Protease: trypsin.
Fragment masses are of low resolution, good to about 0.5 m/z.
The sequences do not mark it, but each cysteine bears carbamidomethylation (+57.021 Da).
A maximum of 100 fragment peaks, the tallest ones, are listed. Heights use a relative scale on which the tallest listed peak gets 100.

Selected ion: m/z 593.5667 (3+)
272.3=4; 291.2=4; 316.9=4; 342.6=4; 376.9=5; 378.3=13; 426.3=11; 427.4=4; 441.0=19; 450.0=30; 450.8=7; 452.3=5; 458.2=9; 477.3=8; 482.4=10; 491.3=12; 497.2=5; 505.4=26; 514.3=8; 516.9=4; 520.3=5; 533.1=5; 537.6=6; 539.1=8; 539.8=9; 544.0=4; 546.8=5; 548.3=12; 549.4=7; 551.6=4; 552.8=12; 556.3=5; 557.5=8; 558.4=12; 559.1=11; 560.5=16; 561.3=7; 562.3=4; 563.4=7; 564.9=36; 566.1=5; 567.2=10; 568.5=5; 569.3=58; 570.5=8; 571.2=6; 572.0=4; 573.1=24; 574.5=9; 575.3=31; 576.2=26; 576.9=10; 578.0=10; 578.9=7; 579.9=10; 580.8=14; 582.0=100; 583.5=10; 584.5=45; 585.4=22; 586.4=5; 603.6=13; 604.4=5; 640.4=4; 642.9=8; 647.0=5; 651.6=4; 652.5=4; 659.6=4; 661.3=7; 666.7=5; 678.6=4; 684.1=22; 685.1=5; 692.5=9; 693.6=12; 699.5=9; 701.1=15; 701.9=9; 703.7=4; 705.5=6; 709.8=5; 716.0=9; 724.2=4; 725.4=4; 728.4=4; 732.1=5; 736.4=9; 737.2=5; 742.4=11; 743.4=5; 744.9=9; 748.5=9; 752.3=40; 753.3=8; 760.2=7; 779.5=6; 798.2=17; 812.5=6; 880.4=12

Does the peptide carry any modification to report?
Modifications to report: none.

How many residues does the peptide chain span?
15 residues in total.

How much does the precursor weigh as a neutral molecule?
Take the m/z, subtract 1.00728, multiply what remains by 3, and you get 1777.678 Da.

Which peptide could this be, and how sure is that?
{"HCCPENTQCDVSSGK": "99%"}

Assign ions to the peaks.
291.2 -> y3 +SGK | 378.3 -> y4 +S | 477.3 -> y5 +V | 752.3 -> y7 +CD | 880.4 -> y8 +Q | 491.3 -> y9^2 +T | 548.3 -> y10^2 +N | 661.3 -> y12^2 +PE | 458.2 -> b3 +HCC | 798.2 -> b6 +PEN | 744.9 -> b12^2 | 505.4 -> b8-H2O^2 | 753.3 -> y7 M+1

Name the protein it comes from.
Granulins domain-containing protein (A0A8W8MQI2), residues 1296 to 1310 (other genes whose proteins hold it: 2).

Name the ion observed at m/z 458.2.
The ion at m/z 458.2 is b3, corresponding to the first 3 residues (HCC), charge 1+.

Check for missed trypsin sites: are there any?
Missed cleavages: none.

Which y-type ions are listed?
y3, y4, y5, y7, y8, y9, y10 and y12.